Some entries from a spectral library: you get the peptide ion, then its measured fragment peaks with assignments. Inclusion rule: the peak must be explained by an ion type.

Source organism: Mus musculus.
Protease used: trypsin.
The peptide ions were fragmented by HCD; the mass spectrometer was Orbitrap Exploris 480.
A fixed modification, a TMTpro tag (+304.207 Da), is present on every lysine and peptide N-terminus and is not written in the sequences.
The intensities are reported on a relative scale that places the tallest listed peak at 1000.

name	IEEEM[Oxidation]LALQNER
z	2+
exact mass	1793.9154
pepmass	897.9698
#mz;norm. int.;Ion
158.093;19;y1-NH3
175.120;178;y1
304.163;19;y2
305.215;81;tag ion
390.305;93;a1
401.180;41;y3-NH3
418.207;27;y3
418.301;155;b1
519.349;16;a2
529.239;19;y4-NH3
546.266;32;y4
547.344;83;b2
648.393;26;a3
659.350;48;y5
676.388;68;b3
730.388;65;y6
777.437;57;a4
805.431;98;b4
826.445;11;y7-NH3
843.473;74;y7
865.970;1000;precursor-CH4SO++
888.469;70;b5-CH4SO
926.510;113;y8-CH4SO
952.468;55;b5
990.509;13;y8
1001.555;53;b6-CH4SO
1055.553;88;y9-CH4SO
1065.551;23;b6
1072.591;88;b7-CH4SO
1119.556;14;y9
1136.590;40;b7
1184.597;101;y10-CH4SO
1185.677;25;b8-CH4SO
1248.596;14;y10
1249.675;10;b8
1313.641;175;y11-CH4SO
1313.733;14;b9-CH4SO
1377.637;25;y11
//
Probability correct: 99%

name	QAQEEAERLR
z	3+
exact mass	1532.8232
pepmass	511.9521
#mz;norm. int.;Ion
157.109;35;y1-H2O
158.093;226;y1-NH3
175.120;1000;y1
183.077;49;EA-H2O internal
200.104;46;AQ internal
201.088;29;EA internal
222.657;148;y3++
271.178;387;y2-NH3
288.205;149;y2
305.216;63;tag ion
322.698;160;y5++
378.214;33;y6-H2O++
387.219;109;y6++
427.280;84;y3-NH3
433.276;325;b1
444.307;73;y3
487.288;27;b2-NH3
504.314;191;b2
506.276;32;precursor-NH3+++
551.289;78;y9++
556.324;107;y4-NH3
573.350;31;y4
623.825;66;b8++
627.361;196;y5-NH3
632.375;117;b3
644.389;81;y5
744.392;29;b4-NH3
756.404;146;y6-NH3
761.418;59;b4
773.430;91;y6
885.448;166;y7-NH3
890.462;30;b5
902.475;82;y7
1013.508;110;y8-NH3
1030.535;40;y8
1084.546;250;y9-NH3
1101.572;106;y9
//
Probability correct: 99%